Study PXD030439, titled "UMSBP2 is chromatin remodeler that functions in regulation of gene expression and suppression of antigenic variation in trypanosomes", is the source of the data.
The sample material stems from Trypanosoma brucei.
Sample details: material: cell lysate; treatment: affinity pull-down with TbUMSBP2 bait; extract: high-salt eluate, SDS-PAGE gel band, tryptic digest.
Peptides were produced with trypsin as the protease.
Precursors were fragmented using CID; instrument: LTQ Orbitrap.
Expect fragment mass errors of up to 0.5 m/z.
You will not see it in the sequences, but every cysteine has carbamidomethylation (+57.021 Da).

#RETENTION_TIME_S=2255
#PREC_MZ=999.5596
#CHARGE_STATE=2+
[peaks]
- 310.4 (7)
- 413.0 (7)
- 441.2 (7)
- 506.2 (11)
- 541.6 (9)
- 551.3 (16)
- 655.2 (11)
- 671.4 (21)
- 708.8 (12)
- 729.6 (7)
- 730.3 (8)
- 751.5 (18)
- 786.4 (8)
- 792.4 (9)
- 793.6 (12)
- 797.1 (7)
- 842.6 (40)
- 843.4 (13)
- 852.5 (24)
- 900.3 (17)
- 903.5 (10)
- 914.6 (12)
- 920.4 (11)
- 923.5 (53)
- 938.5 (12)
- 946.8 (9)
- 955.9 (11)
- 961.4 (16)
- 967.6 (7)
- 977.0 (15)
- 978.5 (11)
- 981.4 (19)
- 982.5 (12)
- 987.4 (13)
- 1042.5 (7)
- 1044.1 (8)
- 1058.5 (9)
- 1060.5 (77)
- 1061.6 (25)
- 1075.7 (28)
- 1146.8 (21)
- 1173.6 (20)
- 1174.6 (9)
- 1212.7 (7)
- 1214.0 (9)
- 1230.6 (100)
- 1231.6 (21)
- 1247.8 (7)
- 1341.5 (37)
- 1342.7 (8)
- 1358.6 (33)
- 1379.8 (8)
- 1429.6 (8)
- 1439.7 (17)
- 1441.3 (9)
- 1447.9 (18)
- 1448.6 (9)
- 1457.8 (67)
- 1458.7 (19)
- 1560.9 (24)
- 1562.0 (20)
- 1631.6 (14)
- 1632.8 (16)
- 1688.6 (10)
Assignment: AQDLIVQGIHATSIIAGYK - 99%
Modified residues: none
Chemical formula: C90H148N24O27
Calculated monoisotopic mass: 1997.0946 Da
Mass error: +5.0 ppm
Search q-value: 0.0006
Protein: T-complex protein 1 subunit alpha (Tb11.01.8510, Q381B0)
Location: 61-79
Organism: Trypanosoma brucei
Residues whose order the peaks leave open: A1-Q2, S13-I14, A16-G17, Y18-K19
Fragment matches:
- 310.4: y2
- 551.3: y5
- 729.6: y14++
- 751.5: y7
- 842.6: y16++
- 852.5: y8
- 900.3: y17++
- 920.4: b9-H2O
- 923.5: y9
- 938.5: b9
- 1042.5: y10-H2O
- 1058.5: b10-NH3
- 1060.5: y10
- 1061.6: y10 isotope
- 1075.7: b10
- 1146.8: b11
- 1173.6: y11
- 1174.6: y11 isotope
- 1212.7: y12-H2O
- 1230.6: y12
- 1231.6: y12 isotope
- 1247.8: b12
- 1358.6: y13
- 1429.6: b14-H2O
- 1439.7: y14-H2O
- 1447.9: b14
- 1457.8: y14
- 1458.7: y14 isotope
- 1560.9: b15
- 1562.0: b15 isotope